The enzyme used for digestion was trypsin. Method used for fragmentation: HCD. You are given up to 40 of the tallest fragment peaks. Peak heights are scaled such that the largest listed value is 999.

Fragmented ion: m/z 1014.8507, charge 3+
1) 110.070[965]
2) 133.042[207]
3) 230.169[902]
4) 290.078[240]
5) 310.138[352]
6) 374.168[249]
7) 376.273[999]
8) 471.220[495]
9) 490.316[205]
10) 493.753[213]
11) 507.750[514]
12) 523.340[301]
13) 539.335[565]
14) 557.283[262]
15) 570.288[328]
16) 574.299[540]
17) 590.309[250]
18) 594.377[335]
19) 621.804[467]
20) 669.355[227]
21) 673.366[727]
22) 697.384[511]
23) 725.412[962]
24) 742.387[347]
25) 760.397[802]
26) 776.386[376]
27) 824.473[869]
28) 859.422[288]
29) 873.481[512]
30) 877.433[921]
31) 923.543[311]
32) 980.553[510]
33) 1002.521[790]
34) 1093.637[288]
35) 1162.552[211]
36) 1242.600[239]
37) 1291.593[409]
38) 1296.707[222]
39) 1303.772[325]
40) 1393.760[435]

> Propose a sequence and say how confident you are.
(+229.16)-NTEVSLEC(+57.02)ELSGTPPFEVVWYK(+229.16) [99%]

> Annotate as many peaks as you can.
376.27: y1, 539.34: y2, 725.41: y3, 824.47: y4, 923.54: y5, 1296.71: y8, 1393.76: y9, 697.38: y9²⁺, 574.30: b3, 673.37: b4, 760.40: b5, 873.48: b6, 1002.52: b7, 1162.55: b8, 1291.59: b9, 742.39: b5-H2O, 290.08: internal-EC(+57.02), 374.17: internal-PFE, 471.22: internal-PPFE, 570.29: internal-PPFEV, 669.36: internal-PPFEVV, 133.04: C(cam) immonium, 230.17: cleaved tag

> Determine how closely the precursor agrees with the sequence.
m/z calculated: 1014.8560. Resulting error: -5.2 ppm.

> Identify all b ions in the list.
b3, b4, b5, b6, b7, b8 and b9.

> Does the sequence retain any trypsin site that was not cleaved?
No, none.